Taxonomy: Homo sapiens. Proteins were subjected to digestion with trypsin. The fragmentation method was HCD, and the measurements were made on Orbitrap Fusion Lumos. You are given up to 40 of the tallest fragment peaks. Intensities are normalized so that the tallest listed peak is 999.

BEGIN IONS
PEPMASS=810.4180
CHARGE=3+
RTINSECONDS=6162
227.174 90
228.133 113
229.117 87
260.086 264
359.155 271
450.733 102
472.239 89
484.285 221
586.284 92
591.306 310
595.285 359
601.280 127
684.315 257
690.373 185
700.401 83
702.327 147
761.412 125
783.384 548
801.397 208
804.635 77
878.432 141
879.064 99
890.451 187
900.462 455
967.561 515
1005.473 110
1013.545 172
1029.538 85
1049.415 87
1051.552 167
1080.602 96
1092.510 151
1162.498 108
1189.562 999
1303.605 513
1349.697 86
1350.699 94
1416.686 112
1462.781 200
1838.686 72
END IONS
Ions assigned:
227.174 LI internal
228.133 IN internal
229.117 EV internal
260.086 b2+
359.155 b3+
472.239 b4+
586.284 y11-H2O++
591.306 y5+
595.285 y11++
601.280 b5+
684.315 b6-H2O+
690.373 y6+
702.327 b6+
761.412 y7+
783.384 b7-H2O+
801.397 b7+
890.451 y8+
900.462 b8+
1005.473 y9+
1013.545 b9+
1092.510 y10+
1189.562 y11+
1303.605 y12+
1416.686 y13+
Putative peptide: [Carbamidomethyl]-SDVLETVVLINPSDEAVSTEVR
Certainty: 65%
Competing matches: SD[Carbamidomethyl]VLETVVLINPSDEAVSTEVR 10%
Too few site-determining ions to place the modification firmly.